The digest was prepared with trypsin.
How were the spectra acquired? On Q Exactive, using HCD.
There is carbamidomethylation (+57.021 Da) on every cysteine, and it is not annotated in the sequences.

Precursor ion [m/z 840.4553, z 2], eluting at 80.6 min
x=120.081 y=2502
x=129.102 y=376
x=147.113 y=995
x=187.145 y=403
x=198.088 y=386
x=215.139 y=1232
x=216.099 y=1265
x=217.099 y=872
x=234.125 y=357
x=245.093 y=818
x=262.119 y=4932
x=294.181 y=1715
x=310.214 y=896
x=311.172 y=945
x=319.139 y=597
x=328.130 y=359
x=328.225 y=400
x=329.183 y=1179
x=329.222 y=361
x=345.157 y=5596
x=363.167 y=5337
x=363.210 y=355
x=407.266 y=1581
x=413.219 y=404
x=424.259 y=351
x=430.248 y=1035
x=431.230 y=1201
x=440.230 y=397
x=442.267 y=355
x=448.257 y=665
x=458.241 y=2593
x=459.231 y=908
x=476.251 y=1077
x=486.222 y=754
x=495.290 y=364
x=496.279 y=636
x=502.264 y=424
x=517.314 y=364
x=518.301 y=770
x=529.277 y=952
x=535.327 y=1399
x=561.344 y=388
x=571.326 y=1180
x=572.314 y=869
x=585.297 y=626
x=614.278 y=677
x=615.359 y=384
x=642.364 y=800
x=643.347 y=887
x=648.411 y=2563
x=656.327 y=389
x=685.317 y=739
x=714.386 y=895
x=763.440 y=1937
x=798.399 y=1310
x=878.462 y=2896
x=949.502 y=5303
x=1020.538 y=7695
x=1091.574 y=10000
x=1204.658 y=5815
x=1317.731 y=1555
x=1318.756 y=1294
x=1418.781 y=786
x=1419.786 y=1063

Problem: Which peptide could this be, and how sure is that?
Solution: FNTLLAAADDLQLFK, almost certain, 99%

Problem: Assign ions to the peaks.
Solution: 120.081 (Imm-F) | 129.102 (y1-H2O) | 147.113 (y1) | 187.145 (internal TL-CO) | 198.088 (internal NT-H2O) | 215.139 (internal TL) | 216.099 (internal NT) | 234.125 (a2) | 245.093 (b2-NH3) | 262.119 (b2) | 294.181 (y2) | 310.214 (internal TLL-H2O) | 311.172 (internal NTL-H2O) | 328.225 (internal TLL) | 329.183 (internal NTL) | 345.157 (b3-H2O) | 363.167 (b3) | 407.266 (y3) | 442.267 (internal NTLL) | 448.257 (a4) | 458.241 (b4-H2O) | 476.251 (b4) | 502.264 (y9-NH3++) | 517.314 (y4-H2O) | 518.301 (y4-NH3) | 535.327 (y4) | 571.326 (b5-H2O) | 572.314 (b5-NH3) | 642.364 (b6-H2O) | 643.347 (b6-NH3) | 648.411 (y5) | 714.386 (b7-NH3) | 763.440 (y6) | 878.462 (y7) | 949.502 (y8) | 1020.538 (y9) | 1091.574 (y10) | 1204.658 (y11) | 1418.781 (y13) | 1419.786 (y13 13C)

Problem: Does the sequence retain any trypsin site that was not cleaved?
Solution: Missed cleavages: none.

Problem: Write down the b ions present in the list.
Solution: b2, b3 and b4.

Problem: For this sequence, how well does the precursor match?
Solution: The calculated m/z equals 840.4538; accordingly, the error equals +1.8 ppm.

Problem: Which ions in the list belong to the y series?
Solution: y1, y2, y3, y4, y5, y6, y7, y8, y9, y10, y11 and y13.